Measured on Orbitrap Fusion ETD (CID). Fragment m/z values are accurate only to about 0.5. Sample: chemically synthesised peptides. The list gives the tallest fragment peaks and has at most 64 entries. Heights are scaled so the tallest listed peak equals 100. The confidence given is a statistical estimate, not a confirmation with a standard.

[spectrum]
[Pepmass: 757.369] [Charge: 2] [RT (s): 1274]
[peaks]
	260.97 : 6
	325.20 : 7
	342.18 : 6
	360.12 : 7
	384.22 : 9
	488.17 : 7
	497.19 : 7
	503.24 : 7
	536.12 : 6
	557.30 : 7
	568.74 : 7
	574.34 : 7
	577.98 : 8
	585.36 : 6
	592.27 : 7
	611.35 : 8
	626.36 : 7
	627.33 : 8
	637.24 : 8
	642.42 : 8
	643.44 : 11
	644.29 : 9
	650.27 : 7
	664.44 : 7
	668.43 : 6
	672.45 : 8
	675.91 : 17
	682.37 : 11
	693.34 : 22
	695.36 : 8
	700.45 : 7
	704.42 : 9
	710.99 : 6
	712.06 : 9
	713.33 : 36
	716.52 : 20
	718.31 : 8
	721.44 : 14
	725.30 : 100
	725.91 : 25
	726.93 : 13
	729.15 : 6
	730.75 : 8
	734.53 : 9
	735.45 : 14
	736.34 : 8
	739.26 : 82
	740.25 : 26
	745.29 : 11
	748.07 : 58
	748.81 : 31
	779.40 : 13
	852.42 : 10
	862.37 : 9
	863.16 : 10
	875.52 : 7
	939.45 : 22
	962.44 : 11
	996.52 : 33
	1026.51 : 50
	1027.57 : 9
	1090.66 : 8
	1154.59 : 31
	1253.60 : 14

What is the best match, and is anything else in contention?
YPVQSSTNTM[Oxidation]TIR (high)

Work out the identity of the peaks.
748.07 p-H2O^2+, 1026.51 y9, 1154.59 y10, 939.45 y8, 675.91 y12^2+, 1253.60 y11, 745.29 b7-H2O, 852.42 y7, 1027.57 y9 iso1, 637.24 y5, 577.98 y10^2+, 627.33 y11^2+, 557.30 b5-H2O, 360.12 b3, 568.74 y10-H2O^2+, 488.17 b4, 260.97 b2, 342.18 b3-H2O

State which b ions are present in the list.
b2, b3 and b4.

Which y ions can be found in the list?
y5, y7, y8, y9, y10, y11 and y12.